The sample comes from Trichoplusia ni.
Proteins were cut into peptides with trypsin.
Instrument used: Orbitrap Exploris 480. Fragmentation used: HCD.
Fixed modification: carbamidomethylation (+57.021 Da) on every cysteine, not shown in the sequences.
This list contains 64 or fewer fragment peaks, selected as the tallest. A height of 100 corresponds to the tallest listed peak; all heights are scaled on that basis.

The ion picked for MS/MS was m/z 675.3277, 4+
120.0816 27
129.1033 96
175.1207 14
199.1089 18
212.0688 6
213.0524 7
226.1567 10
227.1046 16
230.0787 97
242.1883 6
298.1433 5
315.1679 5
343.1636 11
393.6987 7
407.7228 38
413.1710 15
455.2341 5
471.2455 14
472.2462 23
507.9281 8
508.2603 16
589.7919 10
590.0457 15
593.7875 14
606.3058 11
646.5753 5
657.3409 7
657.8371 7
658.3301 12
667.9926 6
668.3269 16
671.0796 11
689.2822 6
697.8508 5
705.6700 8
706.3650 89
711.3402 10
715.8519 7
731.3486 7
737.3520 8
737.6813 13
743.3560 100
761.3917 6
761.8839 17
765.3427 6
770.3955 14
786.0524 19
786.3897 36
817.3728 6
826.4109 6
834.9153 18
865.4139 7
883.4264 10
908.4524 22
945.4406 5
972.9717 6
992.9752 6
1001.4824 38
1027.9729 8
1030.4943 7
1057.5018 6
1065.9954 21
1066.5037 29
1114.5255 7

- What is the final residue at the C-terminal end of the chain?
  R, arginine.

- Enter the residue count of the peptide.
  Number of residues: 22.

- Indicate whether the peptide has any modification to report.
  No reportable modification.

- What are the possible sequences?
  * DNLKPEGEFEQPKQDEWRPAER [99%]

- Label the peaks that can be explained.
  120.0816 -> imm. F; 175.1207 -> y1; 199.1089 -> internal PE-CO; 212.0688 -> b2-H2O; 213.0524 -> b2-NH3; 226.1567 -> internal KP; 227.1046 -> internal PE; 230.0787 -> b2; 242.1883 -> internal LK; 298.1433 -> internal PAE; 315.1679 -> y7+++; 343.1636 -> b3; 407.7228 -> y6++; 413.1710 -> internal PEGE; 455.2341 -> y4-NH3; 471.2455 -> y11+++; 589.7919 -> y19++++; 590.0457 -> y19++++ 13C; 593.7875 -> y9++; 646.5753 -> y21++++; 657.8371 -> y10++; 667.9926 -> y16+++; 671.0796 -> precursor-NH3++++; 689.2822 -> internal PEGEFE; 697.8508 -> y11-NH3++; 706.3650 -> y11++; 737.3520 -> b7-NH3; 743.3560 -> y18+++; 761.3917 -> y12-H2O++; 761.8839 -> y12-NH3++; 770.3955 -> y12++; 786.0524 -> y19+++; 786.3897 -> y19+++ 13C; 826.4109 -> y13-NH3++; 834.9153 -> y13++; 865.4139 -> b8-H2O; 883.4264 -> b8; 908.4524 -> y14++; 972.9717 -> y15++; 992.9752 -> y16-NH3++; 1001.4824 -> y16++; 1030.4943 -> b9; 1057.5018 -> y17-NH3++; 1065.9954 -> y17++; 1066.5037 -> y17++ 13C; 1114.5255 -> y18++